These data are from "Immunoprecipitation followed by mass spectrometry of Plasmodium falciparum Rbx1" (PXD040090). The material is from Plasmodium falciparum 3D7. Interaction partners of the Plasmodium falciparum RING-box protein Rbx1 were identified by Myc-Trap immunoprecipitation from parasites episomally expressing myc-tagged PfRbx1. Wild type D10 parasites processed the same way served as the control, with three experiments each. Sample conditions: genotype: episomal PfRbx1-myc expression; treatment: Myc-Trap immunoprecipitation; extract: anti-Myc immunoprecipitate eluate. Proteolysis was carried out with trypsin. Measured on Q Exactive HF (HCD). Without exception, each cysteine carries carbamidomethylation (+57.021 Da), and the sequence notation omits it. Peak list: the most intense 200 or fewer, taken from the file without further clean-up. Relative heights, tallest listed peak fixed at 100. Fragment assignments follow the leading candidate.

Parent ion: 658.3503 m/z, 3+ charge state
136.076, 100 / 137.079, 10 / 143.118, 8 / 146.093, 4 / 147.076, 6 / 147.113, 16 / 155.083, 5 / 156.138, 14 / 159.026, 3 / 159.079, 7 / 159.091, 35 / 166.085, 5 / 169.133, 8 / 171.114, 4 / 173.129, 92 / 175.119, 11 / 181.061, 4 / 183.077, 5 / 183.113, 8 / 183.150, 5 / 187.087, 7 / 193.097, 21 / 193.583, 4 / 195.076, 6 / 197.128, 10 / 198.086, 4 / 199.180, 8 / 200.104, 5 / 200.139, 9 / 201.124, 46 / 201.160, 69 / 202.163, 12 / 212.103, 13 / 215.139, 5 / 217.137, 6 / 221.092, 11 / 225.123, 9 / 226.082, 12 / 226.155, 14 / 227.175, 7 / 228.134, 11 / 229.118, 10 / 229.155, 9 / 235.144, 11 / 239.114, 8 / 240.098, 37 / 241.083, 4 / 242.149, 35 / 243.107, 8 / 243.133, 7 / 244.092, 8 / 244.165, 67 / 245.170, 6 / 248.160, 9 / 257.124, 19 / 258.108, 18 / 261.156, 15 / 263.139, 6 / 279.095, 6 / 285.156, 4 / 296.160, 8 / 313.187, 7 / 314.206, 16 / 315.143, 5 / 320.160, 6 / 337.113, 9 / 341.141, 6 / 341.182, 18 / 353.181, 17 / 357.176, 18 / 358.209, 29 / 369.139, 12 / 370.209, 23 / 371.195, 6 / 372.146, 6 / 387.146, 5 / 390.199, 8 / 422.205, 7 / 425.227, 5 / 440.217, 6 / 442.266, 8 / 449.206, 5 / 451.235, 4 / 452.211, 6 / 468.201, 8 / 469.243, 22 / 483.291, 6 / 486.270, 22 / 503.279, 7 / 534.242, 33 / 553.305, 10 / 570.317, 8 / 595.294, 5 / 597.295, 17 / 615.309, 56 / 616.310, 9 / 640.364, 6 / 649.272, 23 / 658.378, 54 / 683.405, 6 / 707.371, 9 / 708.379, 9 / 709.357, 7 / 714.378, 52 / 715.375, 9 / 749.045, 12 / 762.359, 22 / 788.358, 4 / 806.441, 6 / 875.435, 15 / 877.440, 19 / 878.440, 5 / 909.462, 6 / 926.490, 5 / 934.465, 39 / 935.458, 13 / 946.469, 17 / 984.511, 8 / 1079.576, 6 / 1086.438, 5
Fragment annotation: y1 +K at 147.113, y2 +P at 244.165, y3 +N at 358.209, y4 +Q at 486.270, y5 +E at 615.309, y6 +V at 714.378, y7 +Y at 877.440, y8 +G at 934.465, b2 +SI at 201.124, b3 +L at 314.206, b4 +Q at 442.266, b5 +Q at 570.317, b6 +L at 683.405, b8 +EN at 926.490, y2-H2O at 226.155, y3-NH3 at 341.182, y4-NH3 at 469.243, y5-H2O at 597.295, b2-H2O at 183.113, b5-NH3 at 553.305, b8-NH3 at 909.462, b10-NH3 at 1079.576, a2 at 173.129, int LG-CO at 143.118, int LG at 171.114, int GY-CO at 193.097, int IL-CO at 199.180, int NL-CO at 200.139, int NP at 212.103, int LE-CO at 215.139, int GY at 221.092, int LE-H2O at 225.123, int EN-H2O at 226.082, int IL at 227.175, int NL at 228.134, int VE at 229.118, int YV-CO at 235.144, int EQ-H2O at 240.098, int LQ at 242.149, int QN at 243.107, int LE at 243.133, int EN at 244.092, int QQ at 257.124, int EQ at 258.108, int YV at 263.139, int NLG at 285.156, int GYV at 320.160, int QLE-H2O at 353.181, int LEN at 357.176, int LQQ at 370.209, int QLE at 371.195, int GYVE at 449.206, int ILQQ at 483.291, Imm-Y at 136.076, Imm-Y M+1 at 137.079, y2 M+1 at 245.170, y5 M+1 at 616.310, y6 M+1 at 715.375, y7 M+1 at 878.440
Peptide: SILQQLENLGYVEQNPK
Reliability: very strong
Other possibilities: none found
Calculated monoisotopic mass: 1972.0266 Da; Precursor mass error: +1.3 ppm; Matched intensity: 63%; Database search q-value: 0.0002; Source protein: 40S ribosomal protein S19 (PF3D7_0422400, Q8IFP2); Residues: 125-141; Stretches of unproven order: S1-I2, E7-N8